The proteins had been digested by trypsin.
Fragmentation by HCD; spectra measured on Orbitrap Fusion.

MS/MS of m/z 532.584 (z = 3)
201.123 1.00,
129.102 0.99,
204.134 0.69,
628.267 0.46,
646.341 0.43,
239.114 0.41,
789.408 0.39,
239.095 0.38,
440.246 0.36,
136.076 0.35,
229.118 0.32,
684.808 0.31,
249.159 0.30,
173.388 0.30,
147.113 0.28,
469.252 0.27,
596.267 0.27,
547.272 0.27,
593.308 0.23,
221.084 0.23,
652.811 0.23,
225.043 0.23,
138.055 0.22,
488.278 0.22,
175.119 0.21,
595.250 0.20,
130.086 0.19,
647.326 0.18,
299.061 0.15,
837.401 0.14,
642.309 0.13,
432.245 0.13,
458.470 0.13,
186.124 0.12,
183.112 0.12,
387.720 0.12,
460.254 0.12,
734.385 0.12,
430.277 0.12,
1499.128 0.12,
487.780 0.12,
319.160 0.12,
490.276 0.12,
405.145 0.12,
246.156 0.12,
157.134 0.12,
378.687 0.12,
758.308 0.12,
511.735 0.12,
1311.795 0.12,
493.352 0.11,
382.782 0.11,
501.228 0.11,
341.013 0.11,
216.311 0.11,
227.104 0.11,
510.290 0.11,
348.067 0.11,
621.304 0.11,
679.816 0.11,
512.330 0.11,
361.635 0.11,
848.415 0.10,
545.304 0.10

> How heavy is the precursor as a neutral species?
It is 1594.730 Da, since (m/z − 1.00728) × 3 gives that value.

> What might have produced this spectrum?
1) THM(ox)GTDYKVN(deam)IDGK (prob. 0.99)

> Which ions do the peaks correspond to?
y1+ = 147.113; y2+ = 204.134; y3+ = 319.160; y4+ = 432.245; y5+ = 547.272; y6+ = 646.341; y7++ = 387.720; y8++ = 469.252; b2+ = 239.114; y1-H2O+ = 129.102; y1-NH3+ = 130.086; y2-H2O+ = 186.124; b6-CH4SO+ = 595.250; b7-CH4SO+ = 758.308; immonium Y = 136.076

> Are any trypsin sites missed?
Yes: after K8 (1 in all).

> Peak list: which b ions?
b2.